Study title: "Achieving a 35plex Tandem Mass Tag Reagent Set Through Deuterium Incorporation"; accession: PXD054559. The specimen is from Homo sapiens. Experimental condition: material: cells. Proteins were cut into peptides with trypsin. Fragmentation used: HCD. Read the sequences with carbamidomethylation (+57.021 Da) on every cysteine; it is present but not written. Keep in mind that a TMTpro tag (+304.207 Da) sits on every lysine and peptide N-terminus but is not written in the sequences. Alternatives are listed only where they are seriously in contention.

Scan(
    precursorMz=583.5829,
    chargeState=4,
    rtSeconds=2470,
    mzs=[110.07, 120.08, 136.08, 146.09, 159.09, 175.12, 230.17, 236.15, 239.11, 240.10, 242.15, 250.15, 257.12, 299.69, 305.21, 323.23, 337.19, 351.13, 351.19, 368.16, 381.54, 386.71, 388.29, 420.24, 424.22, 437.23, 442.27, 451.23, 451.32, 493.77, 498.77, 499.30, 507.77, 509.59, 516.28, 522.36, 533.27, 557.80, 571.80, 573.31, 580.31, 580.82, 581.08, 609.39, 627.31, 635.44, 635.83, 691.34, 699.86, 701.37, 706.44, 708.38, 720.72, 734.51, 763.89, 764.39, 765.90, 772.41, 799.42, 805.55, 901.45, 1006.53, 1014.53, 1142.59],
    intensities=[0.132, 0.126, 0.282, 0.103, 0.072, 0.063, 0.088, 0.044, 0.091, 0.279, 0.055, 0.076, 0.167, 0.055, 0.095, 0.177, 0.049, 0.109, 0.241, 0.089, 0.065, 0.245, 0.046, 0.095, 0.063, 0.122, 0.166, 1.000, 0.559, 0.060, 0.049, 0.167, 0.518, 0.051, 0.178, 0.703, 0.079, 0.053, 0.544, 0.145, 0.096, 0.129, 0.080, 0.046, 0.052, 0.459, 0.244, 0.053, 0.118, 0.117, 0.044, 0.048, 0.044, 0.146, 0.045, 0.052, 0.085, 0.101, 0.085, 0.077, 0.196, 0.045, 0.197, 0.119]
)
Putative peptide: HMQAELQQQQAVLAK - very strong
Modified residues: only the fixed ones | Theoretical neutral mass: 2330.3026 Da | Backbone bonds with an ion: 14 of 14 | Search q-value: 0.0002 | Species: Homo sapiens | Precursor neutral mass: 2330.302 Da | Order taken from the database: none
Ions assigned: 451.32 (y1 +K); 522.36 (y2 +A); 635.44 (y3 +L); 734.51 (y4 +V); 805.55 (y5 +A); 442.27 (b1 +H); 573.31 (b2 +M); 701.37 (b3 +Q); 351.19 (b3 2+); 772.41 (b4 +A); 386.71 (b4 2+); 901.45 (b5 +E); 451.23 (b5 2+); 1014.53 (b6 +L); 507.77 (b6 2+); 1142.59 (b7 +Q); 571.80 (b7 2+); 635.83 (b8 2+ +Q); 699.86 (b9 2+ +Q); 763.89 (b10 2+ +Q); 498.77 (b6-H2O 2+); 627.31 (b8-NH3 2+); 691.34 (b9-NH3 2+); 242.15 (LQ internal); 257.12 (QQ internal); 110.07 (imm(H)); 305.21 (intact tag); 764.39 (b10 2+ M+1)